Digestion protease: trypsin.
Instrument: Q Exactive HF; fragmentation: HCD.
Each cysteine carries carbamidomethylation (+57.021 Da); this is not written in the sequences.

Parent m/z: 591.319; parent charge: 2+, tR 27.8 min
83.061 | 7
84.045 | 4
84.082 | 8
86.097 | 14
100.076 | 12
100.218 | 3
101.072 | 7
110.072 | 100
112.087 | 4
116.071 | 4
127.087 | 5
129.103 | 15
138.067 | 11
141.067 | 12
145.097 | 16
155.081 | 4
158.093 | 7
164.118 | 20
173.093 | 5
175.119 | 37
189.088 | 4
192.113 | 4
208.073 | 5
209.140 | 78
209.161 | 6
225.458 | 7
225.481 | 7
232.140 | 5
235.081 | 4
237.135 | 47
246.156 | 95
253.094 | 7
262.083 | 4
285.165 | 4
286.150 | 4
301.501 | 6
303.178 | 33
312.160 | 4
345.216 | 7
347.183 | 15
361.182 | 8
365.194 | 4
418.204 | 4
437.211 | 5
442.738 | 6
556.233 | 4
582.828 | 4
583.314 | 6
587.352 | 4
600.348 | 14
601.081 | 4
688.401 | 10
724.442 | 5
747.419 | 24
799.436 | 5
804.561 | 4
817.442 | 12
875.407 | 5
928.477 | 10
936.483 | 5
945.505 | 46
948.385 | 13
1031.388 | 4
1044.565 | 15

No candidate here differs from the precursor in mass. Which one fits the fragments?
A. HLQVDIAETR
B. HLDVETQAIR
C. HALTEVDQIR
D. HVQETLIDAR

The answer is D. Match counts for b and y ions: 2 for A, 2 for B, 2 for C and 11 for D.

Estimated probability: 99%
Peak assignments: 84.045 imm E-H2O; 86.097 imm L/I; 101.072 imm Q; 110.072 imm H; 112.087 imm R-NH3; 158.093 y1-NH3; 175.119 y1; 209.140 a2; 237.135 b2; 246.156 y2; 347.183 b3-H2O; 361.182 y3; 365.194 b3; 587.352 y5; 688.401 y6; 799.436 y7-H2O; 817.442 y7; 928.477 y8-NH3; 936.483 b8; 945.505 y8; 1044.565 y9